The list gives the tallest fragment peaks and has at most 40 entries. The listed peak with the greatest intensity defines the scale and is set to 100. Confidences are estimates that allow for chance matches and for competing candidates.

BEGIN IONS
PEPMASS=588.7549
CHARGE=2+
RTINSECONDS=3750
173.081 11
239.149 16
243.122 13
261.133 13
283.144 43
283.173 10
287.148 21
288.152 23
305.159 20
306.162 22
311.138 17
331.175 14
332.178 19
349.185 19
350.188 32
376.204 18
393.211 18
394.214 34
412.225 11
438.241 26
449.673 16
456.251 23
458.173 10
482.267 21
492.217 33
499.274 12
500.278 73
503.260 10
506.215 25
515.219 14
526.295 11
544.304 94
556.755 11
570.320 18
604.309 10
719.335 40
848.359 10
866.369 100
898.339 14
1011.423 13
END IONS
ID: FYM(ox)DTSHLF, 99%
PTMs: oxidation on M3
Formula: C55H73N11O16S
Matched intensity: 35%
From protein: Protein PRRC2C (PRRC2C, Q9Y520)
Location: 2390-2398
Neutral mass: 1175.495 Da
Explained peaks: 866.369 is y7, 283.144 is a2, 719.335 is y6, 506.215 is b8^2, 311.138 is b2, 449.673 is b7^2, 898.339 is b7, 515.219 is y8^2, 1011.423 is b8, 556.755 is precursor-CH4SO^2, 848.359 is y7-H2O, 604.309 is y5, 503.260 is y4, 458.173 is b3

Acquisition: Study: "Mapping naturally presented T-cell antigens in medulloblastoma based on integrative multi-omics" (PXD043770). The material is from Homo sapiens. Experimental condition: material: brain tumor tissue; clinical group: medulloblastoma; extract: HLA class I immunoprecipitation (W6/32). Protease treatment was omitted before the peptides were measured. The mass spectrometer used was Orbitrap Fusion Lumos, with CID as the fragmentation method.